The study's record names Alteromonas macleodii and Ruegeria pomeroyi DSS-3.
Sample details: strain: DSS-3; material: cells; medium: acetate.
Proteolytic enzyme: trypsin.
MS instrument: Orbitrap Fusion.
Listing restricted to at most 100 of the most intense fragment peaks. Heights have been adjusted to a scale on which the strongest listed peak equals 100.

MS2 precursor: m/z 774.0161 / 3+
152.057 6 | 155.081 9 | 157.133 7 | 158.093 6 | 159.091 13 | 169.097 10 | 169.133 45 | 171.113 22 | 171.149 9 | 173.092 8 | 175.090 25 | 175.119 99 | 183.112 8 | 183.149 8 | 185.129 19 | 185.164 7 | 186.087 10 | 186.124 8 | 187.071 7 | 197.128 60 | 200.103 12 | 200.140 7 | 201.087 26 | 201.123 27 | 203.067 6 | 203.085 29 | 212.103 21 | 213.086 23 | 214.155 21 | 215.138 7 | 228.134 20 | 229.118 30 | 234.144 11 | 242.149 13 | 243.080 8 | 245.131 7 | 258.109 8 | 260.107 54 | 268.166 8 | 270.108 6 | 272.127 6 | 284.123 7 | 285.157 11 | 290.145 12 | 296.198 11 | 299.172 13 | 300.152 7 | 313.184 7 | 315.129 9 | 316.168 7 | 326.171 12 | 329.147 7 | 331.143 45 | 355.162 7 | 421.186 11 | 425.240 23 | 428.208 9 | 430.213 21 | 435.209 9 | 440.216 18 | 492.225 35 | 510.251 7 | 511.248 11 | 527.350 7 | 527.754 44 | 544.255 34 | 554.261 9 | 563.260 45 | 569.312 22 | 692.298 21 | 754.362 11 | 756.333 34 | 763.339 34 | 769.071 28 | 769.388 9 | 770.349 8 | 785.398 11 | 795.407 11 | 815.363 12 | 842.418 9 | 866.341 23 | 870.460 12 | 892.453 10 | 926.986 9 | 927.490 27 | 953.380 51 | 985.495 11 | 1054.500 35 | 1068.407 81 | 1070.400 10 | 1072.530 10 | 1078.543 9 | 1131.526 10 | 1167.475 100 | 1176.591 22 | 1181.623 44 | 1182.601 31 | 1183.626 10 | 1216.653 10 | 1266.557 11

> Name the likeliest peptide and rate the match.
- MQAVNPDLNAVVDSCAEAAMDR	very strong, 99%

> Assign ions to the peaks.
175.119 -> y(1), 290.145 -> y(2), 421.186 -> y(3), 492.225 -> y(4), 563.260 -> y(5), 692.298 -> y(6), 763.339 -> y(7), 866.341 -> y(8), 953.380 -> y(9), 1068.407 -> y(10), 1167.475 -> y(11), 260.107 -> b(2), 331.143 -> b(3), 430.213 -> b(4), 544.255 -> b(5), 756.333 -> b(7), 1054.500 -> b(10), 158.093 -> y(1)-NH3, 243.080 -> b(2)-NH3, 285.157 -> internal AVN, 299.172 -> internal QAV, 326.171 -> internal PDL, 440.216 -> internal NPDL, 511.248 -> internal PDLNA